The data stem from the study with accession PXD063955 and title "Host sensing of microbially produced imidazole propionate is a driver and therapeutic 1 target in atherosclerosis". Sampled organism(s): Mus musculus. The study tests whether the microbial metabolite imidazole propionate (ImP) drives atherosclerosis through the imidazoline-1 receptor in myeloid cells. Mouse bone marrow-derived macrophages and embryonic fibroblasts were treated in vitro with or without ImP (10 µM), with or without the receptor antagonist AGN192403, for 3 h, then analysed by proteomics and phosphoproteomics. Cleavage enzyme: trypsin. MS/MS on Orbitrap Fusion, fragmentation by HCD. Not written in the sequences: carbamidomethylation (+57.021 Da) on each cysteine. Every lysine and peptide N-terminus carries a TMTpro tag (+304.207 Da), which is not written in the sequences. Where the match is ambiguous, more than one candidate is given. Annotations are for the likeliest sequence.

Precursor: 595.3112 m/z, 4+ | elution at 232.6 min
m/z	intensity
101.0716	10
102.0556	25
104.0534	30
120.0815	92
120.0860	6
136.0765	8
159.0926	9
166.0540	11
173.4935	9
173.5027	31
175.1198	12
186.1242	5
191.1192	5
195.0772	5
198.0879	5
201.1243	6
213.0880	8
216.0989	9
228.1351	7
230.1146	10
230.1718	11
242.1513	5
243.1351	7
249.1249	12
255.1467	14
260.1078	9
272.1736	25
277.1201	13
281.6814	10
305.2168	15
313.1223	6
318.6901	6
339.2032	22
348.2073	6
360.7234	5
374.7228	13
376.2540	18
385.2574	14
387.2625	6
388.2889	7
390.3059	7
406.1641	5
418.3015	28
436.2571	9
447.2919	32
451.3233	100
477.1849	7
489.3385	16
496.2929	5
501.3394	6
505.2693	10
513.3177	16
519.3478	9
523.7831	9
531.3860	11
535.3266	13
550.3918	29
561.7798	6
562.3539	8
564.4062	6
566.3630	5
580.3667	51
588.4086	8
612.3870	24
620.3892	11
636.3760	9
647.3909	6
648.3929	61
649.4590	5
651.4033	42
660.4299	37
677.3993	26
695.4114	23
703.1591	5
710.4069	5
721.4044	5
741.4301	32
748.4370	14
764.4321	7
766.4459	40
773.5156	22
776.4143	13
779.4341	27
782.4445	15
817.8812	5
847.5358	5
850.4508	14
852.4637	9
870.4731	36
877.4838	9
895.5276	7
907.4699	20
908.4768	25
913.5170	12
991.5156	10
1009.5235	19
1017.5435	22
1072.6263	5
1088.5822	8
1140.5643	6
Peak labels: y1 451.3233 | y2 580.3667 | y3 651.4033 | y4 782.4445 | y5 895.5276 | b1 418.3015 | b2 519.3478 | b3 648.3929 | b4 779.4341 | b5 908.4768 | b6 1009.5235 | b7 1140.5643 | y2-H2O 562.3539 | y2-H2O 2+ 281.6814 | y4-H2O 764.4321 | b2-H2O 501.3394 | b6-H2O 991.5156 | a1 390.3059 | imm. Q 101.0716 | imm. E 102.0556 | imm. M 104.0534 | cleaved tag 305.2168
Assignment: LTEMETMQSQLMAEK, probability 99%
Chemical formula: C88[13C]14H174N20[15N]4O33S3; Error: -1.3 ppm; Explained intensity: 33%; Bonds covered: 12 of 14; Order taken from the database: Q8-Q10
Probably mixed in: AAFTAFEEVQLPR, charge 3, m/z 595.00; its peaks: y1 175.1198 | y2 272.1736 | y3 385.2574 | b2 447.2919 | y4 513.3177 | y5 612.3870 | b4 695.4114 | y6 741.4301 | b5 766.4459 | y7 870.4731 | b6 913.5170 | y8 1017.5435 | y9 1088.5822